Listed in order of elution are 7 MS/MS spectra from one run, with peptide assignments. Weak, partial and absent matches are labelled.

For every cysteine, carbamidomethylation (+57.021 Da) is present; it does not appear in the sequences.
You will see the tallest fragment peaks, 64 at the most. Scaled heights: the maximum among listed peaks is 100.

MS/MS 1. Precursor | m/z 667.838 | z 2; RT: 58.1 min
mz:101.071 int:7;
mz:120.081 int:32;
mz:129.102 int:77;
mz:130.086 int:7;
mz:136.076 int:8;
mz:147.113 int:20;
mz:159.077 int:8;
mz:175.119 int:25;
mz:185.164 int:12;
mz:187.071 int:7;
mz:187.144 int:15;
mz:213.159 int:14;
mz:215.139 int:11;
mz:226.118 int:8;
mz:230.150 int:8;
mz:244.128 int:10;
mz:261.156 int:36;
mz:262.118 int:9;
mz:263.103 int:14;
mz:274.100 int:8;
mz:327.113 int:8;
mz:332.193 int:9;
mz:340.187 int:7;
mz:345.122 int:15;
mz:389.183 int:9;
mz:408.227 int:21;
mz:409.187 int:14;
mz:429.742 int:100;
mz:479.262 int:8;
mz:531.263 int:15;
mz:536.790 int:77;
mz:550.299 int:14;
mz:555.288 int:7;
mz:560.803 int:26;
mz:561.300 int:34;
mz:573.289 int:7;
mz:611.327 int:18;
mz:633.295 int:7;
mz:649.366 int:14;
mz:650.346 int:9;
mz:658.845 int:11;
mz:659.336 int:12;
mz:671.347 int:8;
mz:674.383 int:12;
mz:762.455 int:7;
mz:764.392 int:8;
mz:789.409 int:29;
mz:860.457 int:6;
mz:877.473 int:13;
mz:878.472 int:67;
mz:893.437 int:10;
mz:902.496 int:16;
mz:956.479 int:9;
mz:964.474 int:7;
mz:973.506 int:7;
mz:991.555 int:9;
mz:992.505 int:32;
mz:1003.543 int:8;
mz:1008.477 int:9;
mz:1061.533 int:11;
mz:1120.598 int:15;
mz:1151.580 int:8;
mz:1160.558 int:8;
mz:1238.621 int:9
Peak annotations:
y1 +R	175.12
y5	561.30
y6 +I	674.38
y7 +D	789.41
y8 +I	902.50
y9 +T	1003.54
b2 +AD	187.07
b3 +S	274.10
a2	159.08
Candidate: ADSGTIDIGETVR selected as M+1
Estimated confidence: fairly high
Modifications: none
Elemental formula: C54H92N16O23
Share of listed intensity explained: 14%
Observed mass: 1333.661 Da (M+1 peak)

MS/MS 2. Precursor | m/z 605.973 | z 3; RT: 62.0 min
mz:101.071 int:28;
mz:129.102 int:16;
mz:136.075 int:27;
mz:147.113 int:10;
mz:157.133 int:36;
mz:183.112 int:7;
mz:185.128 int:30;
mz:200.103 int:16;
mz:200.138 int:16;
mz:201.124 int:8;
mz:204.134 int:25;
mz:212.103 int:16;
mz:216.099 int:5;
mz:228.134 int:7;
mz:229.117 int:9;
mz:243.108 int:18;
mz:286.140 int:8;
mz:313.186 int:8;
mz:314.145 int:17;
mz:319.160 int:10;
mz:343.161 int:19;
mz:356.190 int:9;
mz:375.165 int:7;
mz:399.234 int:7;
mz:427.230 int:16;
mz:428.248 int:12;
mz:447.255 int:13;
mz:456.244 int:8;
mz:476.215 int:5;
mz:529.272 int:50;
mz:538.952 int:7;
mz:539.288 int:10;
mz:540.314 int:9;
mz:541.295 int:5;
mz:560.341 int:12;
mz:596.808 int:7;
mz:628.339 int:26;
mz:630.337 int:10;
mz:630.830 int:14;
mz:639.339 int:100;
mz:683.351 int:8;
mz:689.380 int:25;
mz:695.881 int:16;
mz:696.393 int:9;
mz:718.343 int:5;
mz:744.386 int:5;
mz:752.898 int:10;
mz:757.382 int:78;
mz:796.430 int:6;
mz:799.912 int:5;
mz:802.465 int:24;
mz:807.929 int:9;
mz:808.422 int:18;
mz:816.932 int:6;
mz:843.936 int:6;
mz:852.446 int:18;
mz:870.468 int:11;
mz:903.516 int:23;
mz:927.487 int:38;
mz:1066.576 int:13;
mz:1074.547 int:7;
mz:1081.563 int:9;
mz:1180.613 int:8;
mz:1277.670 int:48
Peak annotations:
y1 +K	147.11
y6	683.35
y7 +I	796.43
y10 +GEV	1081.56
b2 +LD	229.12
y1-18	129.10
y2-18	200.14
y11-17^2	596.81
a2	201.12
Imm-Q	101.07
Imm-Y	136.08
Candidate: LDTNYQGEVINHDVAK
Estimated confidence: medium
Observed mass: 1814.897 Da

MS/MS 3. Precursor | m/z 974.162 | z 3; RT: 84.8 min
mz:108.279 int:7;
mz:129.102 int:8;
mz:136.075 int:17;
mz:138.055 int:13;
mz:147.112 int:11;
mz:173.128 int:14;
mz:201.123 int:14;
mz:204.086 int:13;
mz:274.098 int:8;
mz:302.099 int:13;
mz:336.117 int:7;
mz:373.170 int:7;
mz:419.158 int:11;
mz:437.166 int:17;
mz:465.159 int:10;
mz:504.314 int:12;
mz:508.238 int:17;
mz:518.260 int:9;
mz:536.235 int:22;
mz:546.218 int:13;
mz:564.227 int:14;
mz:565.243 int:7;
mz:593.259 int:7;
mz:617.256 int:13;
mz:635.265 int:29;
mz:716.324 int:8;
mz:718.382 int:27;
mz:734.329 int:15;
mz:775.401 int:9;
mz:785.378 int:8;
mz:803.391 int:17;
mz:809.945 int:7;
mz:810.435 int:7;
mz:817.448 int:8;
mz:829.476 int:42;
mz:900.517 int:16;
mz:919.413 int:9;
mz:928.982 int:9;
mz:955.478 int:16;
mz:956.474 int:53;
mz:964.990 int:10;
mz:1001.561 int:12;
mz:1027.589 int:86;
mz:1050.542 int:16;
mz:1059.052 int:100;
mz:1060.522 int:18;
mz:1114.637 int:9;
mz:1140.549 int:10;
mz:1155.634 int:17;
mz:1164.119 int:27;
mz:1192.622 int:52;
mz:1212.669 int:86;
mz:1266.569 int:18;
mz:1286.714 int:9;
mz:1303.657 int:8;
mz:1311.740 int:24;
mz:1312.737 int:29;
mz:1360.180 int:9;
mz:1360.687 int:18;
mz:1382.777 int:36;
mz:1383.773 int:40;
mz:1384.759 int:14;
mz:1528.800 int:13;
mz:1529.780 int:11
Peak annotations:
y1 +K	147.11
y4 +TQK	504.31
y7 +PLD	829.48
y8 +A	900.52
y9 +T	1001.56
y10 +L	1114.64
y12 +GD	1286.71
y15 +GAN	1528.80
y18^2 +SQL	928.98
y20^2 +PY	1059.05
y22^2 +PI	1164.12
y23^2 +G	1192.62
y26^2 +DGY	1360.18
b2 +VT	201.12
b4 +DG	373.17
b5 +Y	536.24
b6 +G	593.26
b8 +PI	803.39
y1-18	129.10
y20-17^2	1050.54
b8-18	785.38
a2	173.13
a5	508.24
a8	775.40
internal-DGY	336.12
internal-TDGY	437.17
Imm-Y	136.08
y26^2 isotope	1360.69
Candidate: VTDGYGPIPYSQLGANGDLTAPLDTQKK selected as M+1
Estimated confidence: high
Modifications: none
Elemental formula: C129H203N33O44
Share of listed intensity explained: 42%
Observed mass: 2919.464 Da (M+1 peak)

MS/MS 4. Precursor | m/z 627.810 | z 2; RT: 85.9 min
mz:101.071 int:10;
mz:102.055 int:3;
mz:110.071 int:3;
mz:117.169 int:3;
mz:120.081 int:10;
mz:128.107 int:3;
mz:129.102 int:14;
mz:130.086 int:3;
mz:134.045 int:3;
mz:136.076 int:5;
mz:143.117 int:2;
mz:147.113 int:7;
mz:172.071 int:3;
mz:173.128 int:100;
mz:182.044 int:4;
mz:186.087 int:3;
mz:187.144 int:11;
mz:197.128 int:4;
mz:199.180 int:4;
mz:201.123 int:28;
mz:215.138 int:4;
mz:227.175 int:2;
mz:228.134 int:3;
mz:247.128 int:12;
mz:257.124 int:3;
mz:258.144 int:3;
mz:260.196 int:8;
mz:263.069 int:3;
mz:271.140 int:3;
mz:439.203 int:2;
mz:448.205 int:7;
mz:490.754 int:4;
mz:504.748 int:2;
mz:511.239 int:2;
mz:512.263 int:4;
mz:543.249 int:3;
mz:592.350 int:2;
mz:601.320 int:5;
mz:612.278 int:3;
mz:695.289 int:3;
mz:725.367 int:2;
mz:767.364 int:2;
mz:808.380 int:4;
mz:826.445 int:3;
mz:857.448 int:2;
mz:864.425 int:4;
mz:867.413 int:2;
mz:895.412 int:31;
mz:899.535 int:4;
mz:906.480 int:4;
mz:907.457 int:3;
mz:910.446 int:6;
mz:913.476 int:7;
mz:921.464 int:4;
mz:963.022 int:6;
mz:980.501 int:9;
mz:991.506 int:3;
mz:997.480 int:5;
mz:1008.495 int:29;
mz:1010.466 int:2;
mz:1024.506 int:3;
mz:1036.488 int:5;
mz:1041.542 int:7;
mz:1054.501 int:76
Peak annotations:
y1 +D	134.05
y2 +L	247.13
y4 +E(+21.98)I	511.24
y5 +T	612.28
y6 +I	725.37
y8 +GQ	910.45
y9 +S	997.48
y10 +G	1054.50
b2 +TV	201.12
b3 +G	258.14
b9	895.41
b10 +I	1008.50
y10-18	1036.49
a2	173.13
a9	867.41
a10	980.50
internal-GQ	186.09
internal-IT-28	187.14
internal-IT-18	197.13
internal-IL-28	199.18
internal-IT	215.14
internal-IL	227.18
Imm-Q	101.07
Candidate: TVGSGQITEILD and a sodium ion in place of a proton (+21.982 Da), position not fixed by the fragments
Estimated confidence: fairly high
Protein match: Elongation factor Tu (tuf, A0A4Q5HIY9)
Protein's organism: Bacteroides intestinalis
Observed mass: 1253.605 Da

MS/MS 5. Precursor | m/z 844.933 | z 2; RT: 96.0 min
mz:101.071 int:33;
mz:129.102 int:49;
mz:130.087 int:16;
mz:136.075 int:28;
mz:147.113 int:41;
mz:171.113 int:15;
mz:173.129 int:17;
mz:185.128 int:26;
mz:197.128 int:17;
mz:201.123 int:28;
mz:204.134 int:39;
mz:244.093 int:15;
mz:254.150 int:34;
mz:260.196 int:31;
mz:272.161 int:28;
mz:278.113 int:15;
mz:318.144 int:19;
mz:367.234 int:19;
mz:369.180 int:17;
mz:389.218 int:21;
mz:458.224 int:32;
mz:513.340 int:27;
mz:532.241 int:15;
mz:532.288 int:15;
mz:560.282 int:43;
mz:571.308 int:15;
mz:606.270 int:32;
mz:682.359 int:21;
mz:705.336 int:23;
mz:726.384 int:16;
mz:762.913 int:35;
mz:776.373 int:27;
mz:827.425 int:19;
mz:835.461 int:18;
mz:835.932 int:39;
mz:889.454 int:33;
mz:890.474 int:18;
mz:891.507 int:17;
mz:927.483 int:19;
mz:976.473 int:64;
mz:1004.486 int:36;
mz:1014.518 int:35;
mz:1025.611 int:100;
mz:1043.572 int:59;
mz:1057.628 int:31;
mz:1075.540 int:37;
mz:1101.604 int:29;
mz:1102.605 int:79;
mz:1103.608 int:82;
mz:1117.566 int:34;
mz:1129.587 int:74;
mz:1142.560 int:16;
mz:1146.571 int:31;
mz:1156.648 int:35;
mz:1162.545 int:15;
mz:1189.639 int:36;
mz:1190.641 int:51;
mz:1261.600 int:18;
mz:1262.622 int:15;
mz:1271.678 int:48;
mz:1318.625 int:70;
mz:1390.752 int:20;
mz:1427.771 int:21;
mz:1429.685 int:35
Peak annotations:
y1 +K	147.11
y6	726.38
y7 +Y	889.45
y8 +S	976.47
y9 +V	1075.54
y10 +A	1146.57
y11 +D	1261.60
y12 +G	1318.63
b2 +IG	171.11
b3 +T	272.16
y1-18	129.10
y1-17	130.09
y2-17	201.12
b3-18	254.15
precursor-18^2	835.93
internal-GDA	244.09
Imm-Y	136.08
Candidate: IGTVGDAVSYIEEHAK
Estimated confidence: fairly high
Modifications: none
Elemental formula: C74H117N19O26
Share of listed intensity explained: 28%
Observed mass: 1687.851 Da

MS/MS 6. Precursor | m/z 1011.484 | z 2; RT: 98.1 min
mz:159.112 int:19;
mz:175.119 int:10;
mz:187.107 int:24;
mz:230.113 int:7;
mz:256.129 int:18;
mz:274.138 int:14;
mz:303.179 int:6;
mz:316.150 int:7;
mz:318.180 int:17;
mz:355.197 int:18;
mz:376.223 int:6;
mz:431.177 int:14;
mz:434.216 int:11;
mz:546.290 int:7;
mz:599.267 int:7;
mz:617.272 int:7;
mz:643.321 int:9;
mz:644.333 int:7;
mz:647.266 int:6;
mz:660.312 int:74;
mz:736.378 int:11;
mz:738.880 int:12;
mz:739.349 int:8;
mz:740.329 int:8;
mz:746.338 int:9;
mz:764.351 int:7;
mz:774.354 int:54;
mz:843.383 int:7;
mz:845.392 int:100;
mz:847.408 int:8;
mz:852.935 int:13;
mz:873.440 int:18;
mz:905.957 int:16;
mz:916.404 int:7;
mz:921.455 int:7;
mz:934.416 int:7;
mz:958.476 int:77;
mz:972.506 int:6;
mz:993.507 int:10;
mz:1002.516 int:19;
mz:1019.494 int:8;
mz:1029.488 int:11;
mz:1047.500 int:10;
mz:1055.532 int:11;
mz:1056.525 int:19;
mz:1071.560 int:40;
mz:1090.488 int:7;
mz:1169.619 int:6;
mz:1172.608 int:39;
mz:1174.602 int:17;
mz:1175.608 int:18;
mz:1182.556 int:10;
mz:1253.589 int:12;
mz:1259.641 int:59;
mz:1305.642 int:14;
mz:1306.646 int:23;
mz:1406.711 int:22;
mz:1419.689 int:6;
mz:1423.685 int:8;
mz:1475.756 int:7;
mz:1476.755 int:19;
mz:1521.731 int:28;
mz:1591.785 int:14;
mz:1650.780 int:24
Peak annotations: no assignments
Candidate: not identified
Observed mass: 2020.953 Da

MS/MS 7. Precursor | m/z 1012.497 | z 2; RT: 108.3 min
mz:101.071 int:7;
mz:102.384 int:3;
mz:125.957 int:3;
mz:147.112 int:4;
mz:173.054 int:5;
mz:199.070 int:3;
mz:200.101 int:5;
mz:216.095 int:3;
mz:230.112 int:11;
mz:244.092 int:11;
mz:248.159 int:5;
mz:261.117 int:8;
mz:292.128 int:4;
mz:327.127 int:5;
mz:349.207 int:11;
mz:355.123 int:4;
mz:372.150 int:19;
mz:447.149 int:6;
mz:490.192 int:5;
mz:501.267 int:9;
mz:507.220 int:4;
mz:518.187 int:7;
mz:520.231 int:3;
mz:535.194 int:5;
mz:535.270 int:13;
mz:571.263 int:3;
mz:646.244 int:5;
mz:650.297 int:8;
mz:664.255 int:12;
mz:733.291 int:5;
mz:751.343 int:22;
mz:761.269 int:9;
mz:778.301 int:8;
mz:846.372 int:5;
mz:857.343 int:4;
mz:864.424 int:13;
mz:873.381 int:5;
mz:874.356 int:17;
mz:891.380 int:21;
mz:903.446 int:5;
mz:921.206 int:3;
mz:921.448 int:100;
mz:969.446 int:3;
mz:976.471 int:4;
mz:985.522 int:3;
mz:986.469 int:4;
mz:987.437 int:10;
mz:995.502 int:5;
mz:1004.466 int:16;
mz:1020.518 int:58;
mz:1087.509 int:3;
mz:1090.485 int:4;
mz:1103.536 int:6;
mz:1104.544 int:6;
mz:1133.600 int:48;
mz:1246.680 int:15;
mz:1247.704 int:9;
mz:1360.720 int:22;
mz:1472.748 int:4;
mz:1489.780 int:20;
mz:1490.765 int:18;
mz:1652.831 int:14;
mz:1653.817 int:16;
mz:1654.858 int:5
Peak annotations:
y1 +K	147.11
y2 +T	248.16
y3 +T	349.21
y5 +GE	535.27
y6 +D	650.30
y7 +T	751.34
y8 +L	864.42
y9 +G	921.45
y10 +V	1020.52
y11 +L	1133.60
y12 +L	1246.68
y13 +N	1360.72
y14 +E	1489.78
y15 +Y	1652.83
b2 +N(+0.98)G	173.05
b3 +A	244.09
b4 +Q	372.15
b6 +YE	664.26
b7 +N	778.30
b8 +L	891.38
b9 +L	1004.47
b10 +V	1103.54
y9-18	903.45
y14-17	1472.75
b4-17	355.12
b5-17	518.19
b6-18	646.24
b7-17	761.27
b8-17	874.36
b9-17	987.44
a3	216.10
a9	976.47
internal-AQ	200.10
internal-QY	292.13
Imm-Q	101.07
b10 isotope	1104.54
Candidate: N(+0.98)GAQYENLLVGLTDGETTK
Estimated confidence: high
Modifications: deamidation on N1
Elemental formula: C86H138N22O34
Share of listed intensity explained: 77%
Observed mass: 2022.979 Da

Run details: The study asks how gut Bacteroides and Parabacteroides hosts adapt to persistent phage infection (crAss-like and other phages), allowing phage and host to coexist. Four phage-host pairs were serially co-cultured with phage, or without phage as controls, for 5 days in FAB medium, with 4 biological replicates each. Cell pellets and culture supernatants were collected at mid-log phase on day 5 for proteomics. The proteins were cleaved with trypsin. Instrument: Orbitrap Exploris 480 (fragmentation by HCD).